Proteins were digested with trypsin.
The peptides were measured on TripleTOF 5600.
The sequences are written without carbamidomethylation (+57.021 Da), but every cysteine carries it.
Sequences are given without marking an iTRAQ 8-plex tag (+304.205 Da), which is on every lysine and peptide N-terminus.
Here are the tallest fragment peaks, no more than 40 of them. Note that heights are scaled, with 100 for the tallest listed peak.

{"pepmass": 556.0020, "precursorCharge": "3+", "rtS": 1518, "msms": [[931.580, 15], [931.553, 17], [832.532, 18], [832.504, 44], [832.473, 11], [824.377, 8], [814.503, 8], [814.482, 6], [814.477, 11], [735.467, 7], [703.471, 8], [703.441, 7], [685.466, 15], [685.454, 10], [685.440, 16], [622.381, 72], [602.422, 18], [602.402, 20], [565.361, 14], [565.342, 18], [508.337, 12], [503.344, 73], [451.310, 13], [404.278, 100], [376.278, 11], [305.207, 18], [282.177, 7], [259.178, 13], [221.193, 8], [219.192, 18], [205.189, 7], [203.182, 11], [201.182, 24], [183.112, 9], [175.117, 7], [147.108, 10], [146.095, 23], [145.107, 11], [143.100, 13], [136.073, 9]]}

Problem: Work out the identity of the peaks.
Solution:
m/z 451.310: y1 +K
m/z 508.337: y2 +G
m/z 565.361: y3 +G
m/z 622.381: y4 +G
m/z 735.467: y5 +L
m/z 404.278: b1 +V
m/z 503.344: b2 +V
m/z 602.422: b3 +V
m/z 703.471: b4 +T
m/z 832.504: b5 +E
m/z 931.580: b6 +V
m/z 685.454: b4-H2O
m/z 814.503: b5-H2O

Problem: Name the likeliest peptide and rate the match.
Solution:
1) VVVTEVLGGGK: 99%

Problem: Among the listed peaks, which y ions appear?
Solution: y1, y2, y3, y4 and y5.

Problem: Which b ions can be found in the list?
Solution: b1, b2, b3, b4, b5 and b6.

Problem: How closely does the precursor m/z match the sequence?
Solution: Since the calculated m/z is 556.0168, the error works out to -26.7 ppm.